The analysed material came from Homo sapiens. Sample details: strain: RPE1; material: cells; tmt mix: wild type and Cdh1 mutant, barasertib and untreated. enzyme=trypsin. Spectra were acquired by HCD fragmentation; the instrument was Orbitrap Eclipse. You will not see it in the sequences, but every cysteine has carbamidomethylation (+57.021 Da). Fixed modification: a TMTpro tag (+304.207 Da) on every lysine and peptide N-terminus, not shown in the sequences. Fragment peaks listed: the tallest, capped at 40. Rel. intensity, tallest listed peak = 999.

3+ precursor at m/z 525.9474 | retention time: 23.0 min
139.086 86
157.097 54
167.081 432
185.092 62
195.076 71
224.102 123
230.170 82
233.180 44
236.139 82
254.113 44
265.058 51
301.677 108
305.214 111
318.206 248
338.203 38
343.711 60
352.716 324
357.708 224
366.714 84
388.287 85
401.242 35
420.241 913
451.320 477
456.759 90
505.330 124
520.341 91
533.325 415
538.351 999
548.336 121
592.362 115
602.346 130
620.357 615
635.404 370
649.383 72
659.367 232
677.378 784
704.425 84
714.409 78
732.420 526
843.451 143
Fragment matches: 538.35 is y_2, 420.24 is b_1, 677.38 is b_4, 620.36 is b_3, 451.32 is y_1, 167.08 is internal PS-H2O, 533.33 is b_2, 635.40 is y_3, 352.72 is y_4-H3PO4++, 318.21 is y_3++, 659.37 is b_4-H2O, 843.45 is b_6-H3PO4, 602.35 is b_3-H2O, 505.33 is a_2, 592.36 is a_3, 305.21 is whole tag, 520.34 is y_2-H2O, 704.43 is y_4-H3PO4, 649.38 is a_4, 185.09 is internal PS, 157.10 is internal PS-CO, 265.06 is internal PS[Phospho], 401.24 is y_5-H3PO4++
Possible sequences:
1) DISGPS[Phospho]PSK (very high, 99%)
Modified residues: phosphorylation on S6
Formula: C53[13C]14H113N12[15N]4O24P
Precursor error: +0.1 ppm
Explained intensity: 78%
Backbone bonds with an ion: 7 of 8
Order not fixed by the main ion series: P5-S6